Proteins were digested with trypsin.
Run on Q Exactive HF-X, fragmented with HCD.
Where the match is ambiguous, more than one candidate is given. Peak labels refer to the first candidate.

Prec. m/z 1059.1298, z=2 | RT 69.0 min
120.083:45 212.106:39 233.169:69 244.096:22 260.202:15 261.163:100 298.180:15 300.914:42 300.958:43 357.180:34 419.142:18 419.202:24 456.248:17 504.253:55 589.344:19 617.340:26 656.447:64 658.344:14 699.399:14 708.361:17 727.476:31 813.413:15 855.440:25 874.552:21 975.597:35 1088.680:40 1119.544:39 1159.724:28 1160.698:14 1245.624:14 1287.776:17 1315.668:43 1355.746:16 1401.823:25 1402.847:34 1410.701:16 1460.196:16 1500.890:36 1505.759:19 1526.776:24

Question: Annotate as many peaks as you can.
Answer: 260.202 (y2+) | 656.447 (y6+) | 727.476 (y7+) | 874.552 (y8+) | 975.597 (y9+) | 1088.680 (y10+) | 1159.724 (y11+) | 1287.776 (y12+) | 1401.823 (y13+) | 1500.890 (y14+) | 261.163 (b2+) | 504.253 (b4+) | 617.340 (b5+) | 813.413 (b7-NH3+) | 233.169 (a2+) | 589.344 (a5+) | 244.096 (int. DQ) | 298.180 (int. PTV) | 357.180 (int. IDQ) | 456.248 (int. DQIV) | 120.083 (Imm-F)

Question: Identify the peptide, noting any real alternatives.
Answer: {"FIDQIVNQALTFAPTVVLK": "90%"}